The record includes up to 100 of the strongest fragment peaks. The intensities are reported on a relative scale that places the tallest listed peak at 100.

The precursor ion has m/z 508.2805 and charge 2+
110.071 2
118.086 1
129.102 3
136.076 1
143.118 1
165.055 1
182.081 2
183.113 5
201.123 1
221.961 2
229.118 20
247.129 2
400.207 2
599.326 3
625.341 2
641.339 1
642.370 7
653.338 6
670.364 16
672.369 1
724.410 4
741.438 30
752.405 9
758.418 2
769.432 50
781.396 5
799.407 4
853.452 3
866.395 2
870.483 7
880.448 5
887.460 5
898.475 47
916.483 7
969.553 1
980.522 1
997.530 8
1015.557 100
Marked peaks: y1 (118.086); y2 (247.129); y7 (758.418); y8 (887.460); b5 (599.326); b6 (670.364); b7 (769.432); b8 (898.475); y2-H2O (229.118); b6-NH3 (653.338); b7-NH3 (752.405); a6 (642.370); a7 (741.438); a8 (870.483); p (1015.557)
Plausible peptides:
- KERGQAVEV - 99%
Calculated monoisotopic mass: 1014.5458 Da; Share of listed intensity explained: 82%; Bonds covered: 6 of 8; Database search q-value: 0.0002; Source protein: Mediator of RNA polymerase II transcription subunit 12 (MED12, Q93074); Protein positions: 429-437; Precursor neutral mass: 1014.546 Da; Order not fixed by the main ion series: R3-Q5

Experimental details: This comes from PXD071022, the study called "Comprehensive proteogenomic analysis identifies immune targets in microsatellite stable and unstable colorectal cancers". Sample source (organism): Homo sapiens. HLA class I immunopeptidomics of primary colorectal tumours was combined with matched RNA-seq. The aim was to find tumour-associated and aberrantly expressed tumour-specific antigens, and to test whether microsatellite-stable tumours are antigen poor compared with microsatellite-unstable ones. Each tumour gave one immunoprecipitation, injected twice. Recorded for this sample: material: primary tumor tissue (large intestine); clinical group: colorectal adenocarcinoma; extract: HLA class I peptides (W6/32 immunoprecipitation). The experiment did not involve protease digestion of the sample. The mass spectrometer was Orbitrap Ascend.